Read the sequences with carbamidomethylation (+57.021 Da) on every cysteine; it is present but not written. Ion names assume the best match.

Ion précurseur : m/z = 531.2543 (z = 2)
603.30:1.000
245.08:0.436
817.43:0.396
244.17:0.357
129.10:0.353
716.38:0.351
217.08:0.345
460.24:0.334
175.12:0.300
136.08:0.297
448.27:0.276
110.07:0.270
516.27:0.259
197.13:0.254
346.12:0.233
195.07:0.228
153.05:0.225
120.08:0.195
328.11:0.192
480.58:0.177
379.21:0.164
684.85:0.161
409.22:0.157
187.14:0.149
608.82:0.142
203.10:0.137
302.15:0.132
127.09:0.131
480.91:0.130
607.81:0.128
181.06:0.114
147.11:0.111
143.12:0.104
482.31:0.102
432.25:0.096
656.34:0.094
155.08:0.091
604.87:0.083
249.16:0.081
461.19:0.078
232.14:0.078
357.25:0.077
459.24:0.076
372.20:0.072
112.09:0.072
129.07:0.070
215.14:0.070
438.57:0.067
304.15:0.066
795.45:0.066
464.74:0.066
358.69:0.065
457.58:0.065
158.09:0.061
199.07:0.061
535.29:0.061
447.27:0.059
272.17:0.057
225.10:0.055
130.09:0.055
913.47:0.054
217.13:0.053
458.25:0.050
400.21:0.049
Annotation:
- y1, 175.12
- y2, 232.14
- y3, 379.21
- y4, 516.27
- y5, 603.30
- y5^2+, 302.15
- y6, 716.38
- y6^2+, 358.69
- y7, 817.43
- y7^2+, 409.22
- b2, 245.08
- b3, 346.12
- y1-17, 158.09
- y7-18^2+, 400.21
- y8-18^2+, 464.74
- b3-18, 328.11
- a2, 217.08
- int(TI-28), 187.14
- int(TI-18), 197.13
- int(TI), 215.14
- int(SH), 225.10
- H immonium, 110.07
- R-17 immonium, 112.09
- F immonium, 120.08
Peptide: DETISHFGR
Conf.: high, 99%
Other possibilities: none found
Mods: none | Formula: C45H68N14O16 | Mass error: +0.3 ppm | Backbone bonds with an ion: 7 of 8 | Termini: one end was not made by the enzyme | Residues whose order the peaks leave open: D1-E2

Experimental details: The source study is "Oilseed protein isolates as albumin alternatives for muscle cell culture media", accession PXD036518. Digested with trypsin. Run on Orbitrap Exploris 480, fragmented with HCD.